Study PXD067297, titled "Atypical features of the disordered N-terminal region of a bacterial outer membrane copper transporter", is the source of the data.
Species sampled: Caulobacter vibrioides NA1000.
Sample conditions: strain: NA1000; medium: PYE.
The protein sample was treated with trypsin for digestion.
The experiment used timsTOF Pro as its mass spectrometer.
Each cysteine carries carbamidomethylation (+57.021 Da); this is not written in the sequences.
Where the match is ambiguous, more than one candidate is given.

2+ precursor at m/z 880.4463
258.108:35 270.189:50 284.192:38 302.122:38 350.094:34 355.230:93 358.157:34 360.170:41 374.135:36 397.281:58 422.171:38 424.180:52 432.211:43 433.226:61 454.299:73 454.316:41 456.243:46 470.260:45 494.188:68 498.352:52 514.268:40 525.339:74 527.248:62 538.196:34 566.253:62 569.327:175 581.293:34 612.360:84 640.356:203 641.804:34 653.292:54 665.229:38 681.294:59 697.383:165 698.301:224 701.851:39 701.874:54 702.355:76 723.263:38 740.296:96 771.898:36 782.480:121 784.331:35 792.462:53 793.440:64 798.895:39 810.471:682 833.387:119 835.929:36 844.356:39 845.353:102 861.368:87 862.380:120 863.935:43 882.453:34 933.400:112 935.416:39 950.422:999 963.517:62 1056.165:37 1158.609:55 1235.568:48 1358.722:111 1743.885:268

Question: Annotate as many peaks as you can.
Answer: 424.18 y4+, 740.30 y7+, 950.42 y9+, 1235.57 y12+, 284.19 b3+, 397.28 b4+, 525.34 b5+, 640.36 b6+, 697.38 b7+, 810.47 b8+, 494.19 y5-NH3+, 723.26 y7-NH3+, 933.40 y9-NH3+, 792.46 b8-H2O+, 793.44 b8-NH3+, 782.48 a8+, 470.26 internal LLQD, 527.25 internal PLNDS

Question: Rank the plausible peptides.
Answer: VALLQDGIPLNDSGNYA (near certain, 99%)

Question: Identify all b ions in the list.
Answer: b3, b4, b5, b6, b7 and b8.